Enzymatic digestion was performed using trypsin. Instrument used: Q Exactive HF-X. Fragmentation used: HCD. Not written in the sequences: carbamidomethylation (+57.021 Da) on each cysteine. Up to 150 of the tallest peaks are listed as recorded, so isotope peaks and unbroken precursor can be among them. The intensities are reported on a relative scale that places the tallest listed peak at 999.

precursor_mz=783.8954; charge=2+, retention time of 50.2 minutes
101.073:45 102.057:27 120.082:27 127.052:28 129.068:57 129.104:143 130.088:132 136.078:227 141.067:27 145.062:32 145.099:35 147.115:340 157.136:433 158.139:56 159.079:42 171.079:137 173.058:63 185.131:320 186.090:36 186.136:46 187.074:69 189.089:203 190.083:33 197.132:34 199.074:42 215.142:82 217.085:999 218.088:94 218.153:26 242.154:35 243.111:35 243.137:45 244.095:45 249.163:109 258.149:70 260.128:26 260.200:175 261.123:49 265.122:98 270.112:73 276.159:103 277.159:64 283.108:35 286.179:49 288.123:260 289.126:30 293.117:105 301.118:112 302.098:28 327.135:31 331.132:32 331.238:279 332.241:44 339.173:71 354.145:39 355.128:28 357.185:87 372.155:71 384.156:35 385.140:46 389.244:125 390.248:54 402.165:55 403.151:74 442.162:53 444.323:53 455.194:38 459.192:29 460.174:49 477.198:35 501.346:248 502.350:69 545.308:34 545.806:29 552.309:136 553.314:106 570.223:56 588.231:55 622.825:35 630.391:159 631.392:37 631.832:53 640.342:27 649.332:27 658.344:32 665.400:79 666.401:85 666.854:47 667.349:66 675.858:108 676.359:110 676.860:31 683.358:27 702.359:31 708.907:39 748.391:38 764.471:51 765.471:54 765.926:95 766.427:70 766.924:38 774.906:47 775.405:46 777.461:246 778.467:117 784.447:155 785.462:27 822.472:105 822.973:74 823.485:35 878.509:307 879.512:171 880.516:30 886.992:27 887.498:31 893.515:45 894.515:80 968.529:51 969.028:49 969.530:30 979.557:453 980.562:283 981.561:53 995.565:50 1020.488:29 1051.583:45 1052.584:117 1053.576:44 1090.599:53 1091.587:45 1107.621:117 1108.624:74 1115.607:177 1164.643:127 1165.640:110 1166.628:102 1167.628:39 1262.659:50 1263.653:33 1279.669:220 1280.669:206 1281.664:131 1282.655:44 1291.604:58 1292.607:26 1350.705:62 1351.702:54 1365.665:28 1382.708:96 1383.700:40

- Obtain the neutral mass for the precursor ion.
  1565.776 Da; that is (m/z − 1.00728) times 2.

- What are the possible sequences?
  TDAN(deam)GQTTFEGLALK
Conf.: high

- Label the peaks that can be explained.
  Q immonium 101.073, E immonium 102.057, F immonium 120.082, y1-H2O+ 129.104, y1-NH3+ 130.088, int(N(deam)G-CO) 145.062, y1+ 147.115, int(LA-CO) 157.136, int(LA-CO) M+1 158.139, int(DA-CO) 159.079, int(N(deam)G) 173.058, int(LA) 185.131, int(GQ) 186.090, int(LA) M+1 186.136, int(DA) 187.074, a2+ 189.089, b2-H2O+ 199.074, b2+ 217.085, b2+ M+1 218.088, int(GLA) 242.154, int(AN(deam)G) 244.095, a3+ 260.128, y2+ 260.200, b3-H2O+ 270.112, b3+ 288.123, b3+ M+1 289.126, int(N(deam)GQ) 301.118, y3+ 331.238, y3+ M+1 332.241, int(AN(deam)GQ) 372.155, b4-H2O+ 385.140, int(N(deam)GQT) 402.165, b4+ 403.151, b5-H2O+ 442.162, y4+ 444.323, b5+ 460.174, y5+ 501.346, y5+ M+1 502.350, y10-H2O++ 545.308, y10-H2O++ M+1 545.806, b6-H2O+ 570.223, b6+ 588.231, y6+ 630.391, y6+ M+1 631.392, y12-NH3++ 631.832, y12++ 640.342, y13-H2O++ 666.854, y13-NH3++ 667.349, y13++ 675.858, y13++ M+1 676.359, y13++ M+2 676.860, y7+ 777.461, y7+ M+1 778.467, y8+ 878.509, y8+ M+1 879.512, y8+ M+2 880.516, y9+ 979.557, y9+ M+1 980.562, y9+ M+2 981.561, y10-NH3+ 1090.599, y10+ 1107.621, y10+ M+1 1108.624, y11+ 1164.643, y11+ M+1 1165.640, y12+ 1279.669, y12+ M+1 1280.669, y12+ M+2 1281.664, y13+ 1350.705, y13+ M+1 1351.702